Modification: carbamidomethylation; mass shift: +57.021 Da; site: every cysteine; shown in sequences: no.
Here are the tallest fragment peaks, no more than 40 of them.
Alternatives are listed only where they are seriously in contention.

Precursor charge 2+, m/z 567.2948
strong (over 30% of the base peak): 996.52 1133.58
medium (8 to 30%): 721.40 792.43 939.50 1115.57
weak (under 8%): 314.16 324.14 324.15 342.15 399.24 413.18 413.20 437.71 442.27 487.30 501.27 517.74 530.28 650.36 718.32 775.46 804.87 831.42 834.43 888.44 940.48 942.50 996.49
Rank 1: HGFAAYAIGAR
Confidence: confident
Modifications: none; Calculated monoisotopic mass: 1132.5778 Da; Precursor mass error: -2.4 ppm; Explained intensity: 83%; Bonds covered: 9 of 10; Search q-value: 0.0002; Species: Caulobacter vibrioides; Specificity: one end was not made by the enzyme; Residues the ladder does not order: A10-R11
Fragment ions: 1133.58 = precursor, 996.52 = y10, 721.40 = y7, 939.50 = y9, 792.43 = y8, 342.15 = b3, 650.36 = y6, 487.30 = y5, 888.44 = b9, 718.32 = b7, 324.14 = b3-H2O, 831.42 = b8, 399.24 = y4-NH3, 413.20 = b4, 324.15 = b6^2, 314.16 = a3

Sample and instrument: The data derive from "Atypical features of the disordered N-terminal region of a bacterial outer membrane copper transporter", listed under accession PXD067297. This sample is of Caulobacter vibrioides NA1000 origin. Recorded for this sample: strain: NA1000; medium: PYE. Digestion enzyme: trypsin. The instrument in this experiment was timsTOF Pro.